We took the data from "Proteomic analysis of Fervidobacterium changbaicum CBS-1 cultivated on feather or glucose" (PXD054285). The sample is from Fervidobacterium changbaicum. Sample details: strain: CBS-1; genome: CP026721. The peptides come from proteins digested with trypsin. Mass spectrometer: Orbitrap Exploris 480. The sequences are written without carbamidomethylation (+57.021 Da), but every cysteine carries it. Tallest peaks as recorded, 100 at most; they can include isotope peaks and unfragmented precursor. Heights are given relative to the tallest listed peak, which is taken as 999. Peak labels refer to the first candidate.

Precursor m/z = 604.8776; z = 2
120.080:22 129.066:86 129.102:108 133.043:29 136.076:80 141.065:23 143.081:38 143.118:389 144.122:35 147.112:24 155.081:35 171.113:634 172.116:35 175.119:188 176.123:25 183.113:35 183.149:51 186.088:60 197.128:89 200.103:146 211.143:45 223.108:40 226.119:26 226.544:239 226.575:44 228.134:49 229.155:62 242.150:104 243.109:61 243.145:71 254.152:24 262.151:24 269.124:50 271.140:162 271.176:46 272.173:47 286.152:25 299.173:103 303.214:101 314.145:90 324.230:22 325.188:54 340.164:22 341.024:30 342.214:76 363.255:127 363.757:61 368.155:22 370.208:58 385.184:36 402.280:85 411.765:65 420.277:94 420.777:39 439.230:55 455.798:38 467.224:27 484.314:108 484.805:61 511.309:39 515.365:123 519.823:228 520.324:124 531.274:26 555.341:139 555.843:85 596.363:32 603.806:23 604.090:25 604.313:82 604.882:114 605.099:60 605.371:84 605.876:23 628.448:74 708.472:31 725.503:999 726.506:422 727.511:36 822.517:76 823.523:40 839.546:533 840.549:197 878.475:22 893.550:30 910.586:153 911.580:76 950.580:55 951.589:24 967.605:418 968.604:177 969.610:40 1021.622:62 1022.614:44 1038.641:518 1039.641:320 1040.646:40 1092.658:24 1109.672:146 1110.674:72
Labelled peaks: 129.066 = int(AG); 143.081 = int(AA); 143.118 = a2; 144.122 = a2 M+1; 171.113 = b2; 172.116 = b2 M+1; 175.119 = y1; 176.123 = y1 M+1; 183.149 = int(PI-CO); 186.088 = int(AN); 200.103 = int(AAG); 211.143 = int(PI); 242.150 = b3; 243.109 = int(GAN); 271.140 = int(AAGA); 271.176 = a4; 299.173 = b4; 303.214 = y2; 314.145 = int(AGAN); 324.230 = int(PIL); 325.188 = int(NPI); 340.164 = int(GANP); 342.214 = a5; 363.255 = y6++; 363.757 = y6++ M+1; 370.208 = b5; 402.280 = y3; 411.765 = y7-NH3++; 420.277 = y7++; 420.777 = y7++ M+1; 455.798 = y8++; 467.224 = b6-NH3; 511.309 = y10-NH3++; 515.365 = y4; 519.823 = y10++; 520.324 = y10++ M+1; 555.341 = y11++; 555.843 = y11++ M+1; 596.363 = precursor-NH3++; 628.448 = y5; 708.472 = y6-NH3; 725.503 = y6; 726.506 = y6 M+1; 727.511 = y6 M+2; 822.517 = y7-NH3; 823.523 = y7-NH3 M+1; 839.546 = y7; 840.549 = y7 M+1; 893.550 = y8-NH3; 910.586 = y8; 950.580 = y9-NH3; 951.589 = y9-NH3 M+1; 967.605 = y9; 968.604 = y9 M+1; 969.610 = y9 M+2; 1021.622 = y10-NH3; 1038.641 = y10; 1039.641 = y10 M+1; 1040.646 = y10 M+2; 1092.658 = y11-NH3; 1109.672 = y11; 1110.674 = y11 M+1
Ranking:
#1 VAAGANPILVKR	confident, 99%
Modified residues: none; Share of listed intensity explained: 81%; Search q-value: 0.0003; From protein: Chaperonin GroEL (groL, A0ABX5QTC8); Position in protein: 106-117; Taxon: Fervidobacterium changbaicum; Neutral mass: 1207.741 Da